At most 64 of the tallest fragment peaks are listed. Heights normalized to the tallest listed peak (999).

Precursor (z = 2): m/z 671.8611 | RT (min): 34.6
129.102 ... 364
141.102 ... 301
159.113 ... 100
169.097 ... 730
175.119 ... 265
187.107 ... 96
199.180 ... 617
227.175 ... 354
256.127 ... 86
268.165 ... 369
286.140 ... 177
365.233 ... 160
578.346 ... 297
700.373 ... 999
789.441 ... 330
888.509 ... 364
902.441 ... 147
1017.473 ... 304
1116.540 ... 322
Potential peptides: {"LIVDAMPATAQGR": "strong, 90%"}
Elemental formula: C57H99N17O18S
Calculated mass: 1341.7075 Da
Precursor mass error: +0.1 ppm
Intensity explained: 66%
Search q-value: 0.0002
Protein match: Carboxypeptidase S1 (CCNA_03531, A0A0H3CDB9)
Position in protein: 459-471
Species: Caulobacter vibrioides
Precursor neutral mass: 1341.708 Da
Fragment annotation:
- y7, 700.373
- internal PA, 169.097
- a2, 199.180
- b2, 227.175
- y11, 1116.540
- y10, 1017.473
- internal PA-CO, 141.102
- y1, 175.119
- internal VDA, 286.140
- y9, 902.441

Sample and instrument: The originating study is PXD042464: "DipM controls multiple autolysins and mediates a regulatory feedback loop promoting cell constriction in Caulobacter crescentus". The material is from Caulobacter vibrioides. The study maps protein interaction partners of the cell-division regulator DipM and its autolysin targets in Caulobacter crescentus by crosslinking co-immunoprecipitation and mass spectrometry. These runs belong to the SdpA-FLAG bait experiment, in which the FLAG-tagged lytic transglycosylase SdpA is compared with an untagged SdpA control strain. The sample: strain: NA1000 derivative; material: cells; extract: anti-FLAG co-immunoprecipitation after formaldehyde crosslinking. Proteins were cut into peptides with trypsin. Mass spectrometer Q Exactive Plus, fragmentation HCD.